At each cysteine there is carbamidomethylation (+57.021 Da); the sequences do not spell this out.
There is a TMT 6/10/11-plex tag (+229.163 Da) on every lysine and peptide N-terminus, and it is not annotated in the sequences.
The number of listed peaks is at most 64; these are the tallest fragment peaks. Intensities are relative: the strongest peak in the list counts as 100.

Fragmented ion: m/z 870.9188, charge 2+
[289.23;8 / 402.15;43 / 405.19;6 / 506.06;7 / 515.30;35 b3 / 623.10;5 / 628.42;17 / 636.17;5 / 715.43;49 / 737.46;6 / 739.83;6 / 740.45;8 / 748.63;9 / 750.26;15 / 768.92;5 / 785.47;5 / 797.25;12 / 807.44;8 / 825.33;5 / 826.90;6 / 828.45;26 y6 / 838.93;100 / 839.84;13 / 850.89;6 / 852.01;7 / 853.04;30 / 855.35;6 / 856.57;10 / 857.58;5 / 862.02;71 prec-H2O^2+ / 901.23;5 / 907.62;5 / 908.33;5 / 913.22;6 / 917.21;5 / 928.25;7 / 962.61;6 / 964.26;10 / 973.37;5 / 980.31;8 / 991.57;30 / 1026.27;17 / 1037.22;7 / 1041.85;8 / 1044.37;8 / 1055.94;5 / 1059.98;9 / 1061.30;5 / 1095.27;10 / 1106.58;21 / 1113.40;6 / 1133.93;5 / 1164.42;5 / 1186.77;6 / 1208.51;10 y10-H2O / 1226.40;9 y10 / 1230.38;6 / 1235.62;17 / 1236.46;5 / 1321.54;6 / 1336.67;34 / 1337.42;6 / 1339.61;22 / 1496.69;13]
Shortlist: {"GLDHSSSWQDHSR": "85%"}
PTMs: only the fixed ones
Error: +3.0 ppm
Share of listed intensity explained: 17%
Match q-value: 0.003
Protein: Centrosomal protein of 128 kDa (CEP128, Q6ZU80)
Protein positions: 1037-1049
Order not shown by the fragments: G1-D3, H4-S7, W8-R13

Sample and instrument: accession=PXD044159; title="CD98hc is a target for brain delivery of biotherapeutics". The analysed material came from Homo sapiens. Digest: trypsin. Note that the data were acquired on Orbitrap Fusion with CID fragmentation. The fragment scans are low resolution (about ±0.5 m/z).